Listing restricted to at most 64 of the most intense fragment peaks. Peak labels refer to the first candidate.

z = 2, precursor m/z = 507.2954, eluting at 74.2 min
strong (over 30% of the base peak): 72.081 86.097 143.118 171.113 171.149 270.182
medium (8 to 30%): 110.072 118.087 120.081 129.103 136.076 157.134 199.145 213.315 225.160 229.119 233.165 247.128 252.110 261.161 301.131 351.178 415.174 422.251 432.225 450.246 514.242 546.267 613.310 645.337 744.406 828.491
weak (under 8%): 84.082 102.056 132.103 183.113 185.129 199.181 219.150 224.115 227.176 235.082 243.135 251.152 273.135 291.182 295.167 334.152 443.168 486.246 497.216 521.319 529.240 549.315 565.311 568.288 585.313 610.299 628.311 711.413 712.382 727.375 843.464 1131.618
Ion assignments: 132.103 = y1 | 295.167 = y2 | 432.225 = y3 | 546.267 = y4 | 645.337 = y5 | 744.406 = y6 | 171.113 = b2 | 270.182 = b3 | 529.240 = y4-NH3 | 628.311 = y5-NH3 | 727.375 = y6-NH3 | 143.118 = a2 | 171.149 = internal VV-CO | 199.145 = internal VV | 224.115 = internal NH-CO | 252.110 = internal NH | 273.135 = internal HY-CO | 301.131 = internal HY | 351.178 = internal VNH | 415.174 = internal NHY | 450.246 = internal VVNH | 514.242 = internal VNHY | 72.081 = Imm-V | 86.097 = Imm-L/I | 110.072 = Imm-H | 136.076 = Imm-Y
Peptide candidates:
* GLVVVNHYL, high
PTMs: none; Calculated mass: 1012.5706 Da; Backbone bonds with an ion: 7 of 8; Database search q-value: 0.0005; Precursor neutral mass: 1012.576 Da; Residues the ladder does not order: G1-L2

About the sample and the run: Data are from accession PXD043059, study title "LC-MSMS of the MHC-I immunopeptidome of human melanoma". Species of origin: Homo sapiens. Protease digestion: not performed. Instrument | orbitrap.